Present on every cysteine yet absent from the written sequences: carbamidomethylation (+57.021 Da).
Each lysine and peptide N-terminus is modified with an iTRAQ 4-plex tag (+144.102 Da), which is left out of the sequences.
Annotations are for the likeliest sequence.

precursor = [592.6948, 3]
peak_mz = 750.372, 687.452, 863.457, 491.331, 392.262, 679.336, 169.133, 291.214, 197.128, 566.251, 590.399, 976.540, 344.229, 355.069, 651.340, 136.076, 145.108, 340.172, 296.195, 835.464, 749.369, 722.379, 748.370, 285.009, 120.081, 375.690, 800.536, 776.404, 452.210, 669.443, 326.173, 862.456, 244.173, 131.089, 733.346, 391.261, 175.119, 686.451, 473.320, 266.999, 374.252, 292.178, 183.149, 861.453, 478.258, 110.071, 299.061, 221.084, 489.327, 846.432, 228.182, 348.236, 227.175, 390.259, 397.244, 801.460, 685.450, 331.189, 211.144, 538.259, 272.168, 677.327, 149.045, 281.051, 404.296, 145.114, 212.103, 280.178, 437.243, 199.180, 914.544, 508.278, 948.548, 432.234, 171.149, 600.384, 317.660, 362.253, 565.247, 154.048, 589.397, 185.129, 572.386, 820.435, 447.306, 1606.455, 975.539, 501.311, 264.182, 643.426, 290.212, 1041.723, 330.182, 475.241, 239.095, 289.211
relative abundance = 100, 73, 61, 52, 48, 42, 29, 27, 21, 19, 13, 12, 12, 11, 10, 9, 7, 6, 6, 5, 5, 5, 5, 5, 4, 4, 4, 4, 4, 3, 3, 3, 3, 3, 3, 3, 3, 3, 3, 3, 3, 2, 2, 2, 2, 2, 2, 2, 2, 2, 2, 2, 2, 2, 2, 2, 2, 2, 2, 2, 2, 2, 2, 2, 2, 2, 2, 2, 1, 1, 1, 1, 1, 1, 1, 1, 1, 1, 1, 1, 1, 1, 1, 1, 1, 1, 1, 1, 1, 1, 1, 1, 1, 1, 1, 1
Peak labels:
ion	m/z
y1	291.214
y2	392.262
y3	491.331
y4	590.399
y5	687.452
y5(2+)	344.229
y6	800.536
b1	292.178
b2	452.210
b3	566.251
b4	679.336
b5	750.372
b6	863.457
b7	976.540
y2-H2O	374.252
y3-H2O	473.320
y4-H2O	572.386
y5-H2O	669.443
b5-NH3	733.346
b6-NH3	846.432
a1	264.182
a3	538.259
a4	651.340
a5	722.379
a6	835.464
a7	948.548
int PV-CO	169.133
int LP-CO	183.149
int LA	185.129
int PV	197.128
int LL-CO	199.180
int LP	211.144
int LL	227.175
int PVV	296.195
int PVVT	397.244
imm(F)	120.081
cleaved tag	145.108
Putative peptide: FCNLALLLPVVTK
Confidence: very high
Modified residues: only the fixed ones
Molecular formula: C78[13C]6H142N18[15N]2O19S
Calculated mass: 1775.0623 Da
Precursor error: +0.2 ppm
Share of listed intensity explained: 81%
Bonds covered: 12 of 12
Source protein: Regulator of microtubule dynamics protein 2 (Rmdn2, Q8BSE0)
Location: 380-392
Organism: Mus musculus
Measured neutral mass: 1775.063 Da
Order not shown by the fragments: none

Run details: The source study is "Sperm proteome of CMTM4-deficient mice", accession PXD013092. This sample is of Mus musculus origin. The sample: material: sperm; itraq mix: Cmtm4 knockout and wild type. The digesting enzyme was trypsin. Analysis was carried out on Q Exactive.